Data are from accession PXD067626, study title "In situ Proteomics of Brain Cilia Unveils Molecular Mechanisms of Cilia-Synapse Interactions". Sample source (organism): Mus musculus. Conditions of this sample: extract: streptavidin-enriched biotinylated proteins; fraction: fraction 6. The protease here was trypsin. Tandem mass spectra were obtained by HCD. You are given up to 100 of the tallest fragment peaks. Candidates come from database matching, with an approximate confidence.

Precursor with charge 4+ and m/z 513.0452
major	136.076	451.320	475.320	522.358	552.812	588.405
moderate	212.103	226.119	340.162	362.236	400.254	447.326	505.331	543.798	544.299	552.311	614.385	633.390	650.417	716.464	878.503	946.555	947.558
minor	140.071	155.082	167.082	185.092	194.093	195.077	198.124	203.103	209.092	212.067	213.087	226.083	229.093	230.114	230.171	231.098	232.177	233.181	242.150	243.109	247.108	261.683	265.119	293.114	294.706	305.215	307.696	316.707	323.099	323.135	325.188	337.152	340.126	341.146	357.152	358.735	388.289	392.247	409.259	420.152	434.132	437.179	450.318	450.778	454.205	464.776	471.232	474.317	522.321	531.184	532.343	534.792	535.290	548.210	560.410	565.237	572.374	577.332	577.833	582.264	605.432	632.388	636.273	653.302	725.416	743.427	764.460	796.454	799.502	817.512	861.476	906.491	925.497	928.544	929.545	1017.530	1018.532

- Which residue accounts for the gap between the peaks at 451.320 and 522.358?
  Gap of 71.038 observed, consistent with residue mass 71.037 for alanine (A).

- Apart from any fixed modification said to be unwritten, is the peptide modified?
  Yes, this peptide has a TMTpro tag on the N-terminus and a TMTpro tag on K13.

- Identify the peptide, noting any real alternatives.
    [+304.2071]-GLLQTEPQNNQAK[+304.2071] 99%

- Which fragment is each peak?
  475.320 b2
451.320 y1
522.358 y2
588.405 b3
552.812 y7 2+ iso1
633.390 y3-NH3
552.311 y7 2+
226.119 internal PQ
716.464 b4
362.236 b1
544.299 y7-NH3 2+ iso1
543.798 y7-NH3 2+
447.326 a2
340.162 internal PQN
212.103 internal QT-H2O
947.558 b6 iso1
650.417 y3
946.555 b6
505.331 y2-NH3
878.503 y5
929.545 b6-H2O iso1
305.215 cleaved tag
454.205 internal PQNN
582.264 internal PQNNQ
928.544 b6-H2O
764.460 y4
799.502 b5-H2O
242.150 internal LQ
213.087 internal TE-H2O
198.124 internal PQ-CO
231.098 internal TE
243.109 internal QN
560.410 a3
203.103 internal TE-CO
861.476 y5-NH3
817.512 b5
229.093 internal NN
357.152 internal QNN
230.114 internal QT
261.683 y2 2+
653.302 internal PQNNQA

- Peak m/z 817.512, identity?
  At m/z 817.512 the ion is b5, which denotes the first 5 residues (GLLQT), charge 1+.